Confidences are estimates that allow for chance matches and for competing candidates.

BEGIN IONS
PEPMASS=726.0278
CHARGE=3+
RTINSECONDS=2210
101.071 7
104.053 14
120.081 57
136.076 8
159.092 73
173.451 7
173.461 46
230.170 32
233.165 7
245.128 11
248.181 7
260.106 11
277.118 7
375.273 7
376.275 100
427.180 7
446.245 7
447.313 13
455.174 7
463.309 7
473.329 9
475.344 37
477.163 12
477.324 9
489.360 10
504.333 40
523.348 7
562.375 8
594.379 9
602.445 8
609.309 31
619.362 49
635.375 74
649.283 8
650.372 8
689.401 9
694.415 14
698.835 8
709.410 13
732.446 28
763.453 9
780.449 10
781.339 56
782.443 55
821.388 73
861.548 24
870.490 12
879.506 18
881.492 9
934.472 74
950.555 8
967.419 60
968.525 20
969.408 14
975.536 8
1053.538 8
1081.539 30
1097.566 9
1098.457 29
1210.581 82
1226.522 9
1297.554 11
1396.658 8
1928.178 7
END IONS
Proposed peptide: (+229.16)-FC(+57.02)EDWMQAFLN(+0.98)GAK(+229.16) - firm, 99%
Elemental formula: C93[13C]8H148N20[15N]2O27S2; Theoretical neutral mass: 2175.0535 Da; Bond coverage: 10 of 13; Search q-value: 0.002; Protein: Protein Njmu-R1 (C17orf75, Q9HAS0); Protein positions: 295-308; Species: Homo sapiens; Measured neutral mass: 2175.062 Da; Order not fixed by the main ion series: F1-D4
Fragment assignments: y1 = 376.275 | y2 = 447.313 | y3 = 504.333 | y4 = 619.362 | y5 = 732.446 | y6 = 879.506 | y7 = 950.555 | b4 = 781.339 | b5 = 967.419 | b6 = 1098.457 | b7 = 1226.522 | b8 = 1297.554 | imm Q = 101.071 | imm M = 104.053 | imm F = 120.081 | imm W = 159.092 | cleaved tag = 230.170

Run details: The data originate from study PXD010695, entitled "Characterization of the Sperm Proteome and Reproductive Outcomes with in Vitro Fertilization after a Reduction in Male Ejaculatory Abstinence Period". The sample was prepared from Homo sapiens. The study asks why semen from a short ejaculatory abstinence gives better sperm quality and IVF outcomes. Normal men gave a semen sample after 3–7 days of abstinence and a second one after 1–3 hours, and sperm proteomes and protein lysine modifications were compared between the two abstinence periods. Experimental condition: material: sperm from semen; clinical group: normal. Digestion was done with trypsin. Instrument: Orbitrap Fusion (fragmentation by HCD).